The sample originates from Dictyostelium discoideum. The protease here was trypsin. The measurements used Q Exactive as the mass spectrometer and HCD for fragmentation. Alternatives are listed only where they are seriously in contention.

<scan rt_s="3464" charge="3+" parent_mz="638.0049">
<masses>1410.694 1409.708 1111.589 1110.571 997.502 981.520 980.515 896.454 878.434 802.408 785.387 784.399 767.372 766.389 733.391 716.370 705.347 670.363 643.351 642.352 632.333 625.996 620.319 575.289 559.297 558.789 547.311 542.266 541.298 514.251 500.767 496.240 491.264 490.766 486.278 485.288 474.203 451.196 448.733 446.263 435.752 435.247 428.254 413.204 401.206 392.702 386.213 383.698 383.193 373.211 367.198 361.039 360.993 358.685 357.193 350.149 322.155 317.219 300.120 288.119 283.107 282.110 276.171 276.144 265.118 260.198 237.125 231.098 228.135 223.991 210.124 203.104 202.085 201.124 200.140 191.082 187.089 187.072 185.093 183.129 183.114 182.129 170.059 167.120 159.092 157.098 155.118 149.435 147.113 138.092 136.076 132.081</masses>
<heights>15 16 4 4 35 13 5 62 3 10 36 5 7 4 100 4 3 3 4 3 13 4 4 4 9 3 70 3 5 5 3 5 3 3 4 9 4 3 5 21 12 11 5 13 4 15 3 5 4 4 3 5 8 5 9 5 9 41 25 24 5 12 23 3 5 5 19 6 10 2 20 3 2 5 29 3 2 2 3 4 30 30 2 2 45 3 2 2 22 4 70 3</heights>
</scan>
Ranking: {"QVFKPSDLTYWTEGLK": "very high, 99%"}
Modified residues: none
Molecular formula: C90H134N20O26
Precursor mass error: +7.9 ppm
Intensity explained: 77%
Bond coverage: 11 of 15
From protein: PH domain-containing protein DDB_G0275795 (DDB_G0275795, Q1ZXL0)
Residues: 197-212
Organism: Dictyostelium discoideum
Measured neutral mass: 1910.993 Da
Order taken from the database: Q1-V2, F3-K4, P5-D7
Annotation: 733.391 -> y6, 136.076 -> Y immonium, 547.311 -> y5, 896.454 -> y7, 159.092 -> W immonium, 317.219 -> y3, 785.387 -> b7-NH3, 997.502 -> y8, 200.140 -> a2, 300.120 -> internal PSD, 288.119 -> internal TEG, 276.171 -> internal FK, 147.113 -> y1, 446.263 -> y4, 210.124 -> b2-H2O, 237.125 -> internal TY-CO, 1409.708 -> y12, 392.702 -> b7-H2O++, 632.333 -> precursor-NH3+++, 413.204 -> internal PSDL, 282.110 -> internal PSD-H2O, 228.135 -> b2, 802.408 -> b7, 357.193 -> b3-H2O, 322.155 -> internal YW-CO, 485.288 -> b4-H2O, 231.098 -> internal TE, 260.198 -> y2, 514.251 -> internal PSDLT, 350.149 -> internal YW, 448.733 -> y7++, 784.399 -> b7-H2O, 358.685 -> y6-NH3++, 428.254 -> y4-H2O, 265.118 -> internal TY, 474.203 -> internal WTEG, 716.370 -> y6-NH3, 401.206 -> internal TEGL, 486.278 -> b4-NH3, 185.093 -> internal PS, 705.347 -> y12++, 670.363 -> b6-NH3, 367.198 -> y6++, 451.196 -> internal TYW, 157.098 -> internal PS-CO, 203.104 -> internal TE-CO, 187.072 -> internal EG